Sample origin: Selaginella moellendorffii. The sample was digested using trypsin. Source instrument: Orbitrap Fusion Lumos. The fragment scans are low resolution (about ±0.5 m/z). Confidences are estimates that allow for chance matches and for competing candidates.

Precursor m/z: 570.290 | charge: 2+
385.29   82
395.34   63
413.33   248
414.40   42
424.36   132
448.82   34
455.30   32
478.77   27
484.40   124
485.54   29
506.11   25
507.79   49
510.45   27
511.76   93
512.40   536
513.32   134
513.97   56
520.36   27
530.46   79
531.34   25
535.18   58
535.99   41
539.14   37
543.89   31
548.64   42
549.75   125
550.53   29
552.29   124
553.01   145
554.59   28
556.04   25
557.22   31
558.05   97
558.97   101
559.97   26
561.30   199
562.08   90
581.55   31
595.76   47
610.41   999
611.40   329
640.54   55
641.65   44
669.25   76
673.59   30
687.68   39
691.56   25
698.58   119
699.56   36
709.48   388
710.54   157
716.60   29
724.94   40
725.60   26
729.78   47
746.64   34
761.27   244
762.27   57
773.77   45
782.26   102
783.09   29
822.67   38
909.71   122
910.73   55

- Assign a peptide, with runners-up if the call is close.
  1. ETSLVWNYK	0.99

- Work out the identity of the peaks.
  [(610.41, "y4"), (512.40, "b5-H2O"), (709.48, "y5"), (611.40, "y4 isotope"), (413.33, "b4-H2O"), (561.30, "precursor-H2O 2+"), (710.54, "y5 isotope"), (513.32, "b5-H2O isotope"), (424.36, "y3"), (909.71, "y7"), (530.46, "b5"), (910.73, "y7 isotope"), (414.40, "b4-H2O isotope"), (716.60, "b6"), (531.34, "b5 isotope")]

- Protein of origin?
  alpha,alpha-trehalose-phosphate synthase (UDP-forming) (TPS2, D8T2E5), residues 760 to 768.

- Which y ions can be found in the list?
  y3, y4, y5 and y7.

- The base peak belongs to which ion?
  The m/z 610.41 peak is y4, meaning the last 4 residues (WNYK), charge 1+.

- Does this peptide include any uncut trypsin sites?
  None were missed.